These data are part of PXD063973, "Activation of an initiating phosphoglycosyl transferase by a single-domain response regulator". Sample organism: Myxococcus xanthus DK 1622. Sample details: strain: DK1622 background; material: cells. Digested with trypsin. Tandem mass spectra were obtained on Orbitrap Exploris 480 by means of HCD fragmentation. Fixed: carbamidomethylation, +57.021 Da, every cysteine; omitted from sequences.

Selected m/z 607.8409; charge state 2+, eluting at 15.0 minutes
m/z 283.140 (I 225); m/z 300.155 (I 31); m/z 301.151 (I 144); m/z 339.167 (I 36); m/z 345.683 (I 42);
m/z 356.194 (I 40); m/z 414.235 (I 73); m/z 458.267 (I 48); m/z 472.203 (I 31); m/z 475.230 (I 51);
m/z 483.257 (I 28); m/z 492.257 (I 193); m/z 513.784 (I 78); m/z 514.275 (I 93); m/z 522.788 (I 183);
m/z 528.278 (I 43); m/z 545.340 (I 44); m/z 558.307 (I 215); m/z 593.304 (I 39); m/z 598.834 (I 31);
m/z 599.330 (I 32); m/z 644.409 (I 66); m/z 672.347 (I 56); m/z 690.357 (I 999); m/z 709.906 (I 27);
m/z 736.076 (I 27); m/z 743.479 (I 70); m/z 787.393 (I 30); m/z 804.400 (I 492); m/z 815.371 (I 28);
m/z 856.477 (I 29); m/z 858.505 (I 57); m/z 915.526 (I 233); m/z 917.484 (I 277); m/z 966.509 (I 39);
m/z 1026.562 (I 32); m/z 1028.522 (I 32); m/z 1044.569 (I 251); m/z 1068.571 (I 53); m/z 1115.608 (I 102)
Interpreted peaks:
mz,ion
545.340,y4
644.409,y5 +V
743.479,y6 +V
858.505,y7 +D
915.526,y8 +G
458.267,y8++
1044.569,y9 +E
522.788,y9++
1115.608,y10 +A
558.307,y10++
300.155,b3 +VAE
472.203,b5 +GD
1068.571,b10
1026.562,y9-H2O
513.784,y9-H2O++
514.275,y9-NH3++
339.167,b4-H2O
598.834,precursor-H2O++
599.330,precursor-NH3++
Candidates, best first:
1) VAEGDVVRIEK (99%)
Mass error: +0.5 ppm; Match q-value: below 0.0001; From protein: Large ribosomal subunit protein bL21 (rplU, Q1DC97); Protein positions: 14-24; Neutral mass: 1213.667 Da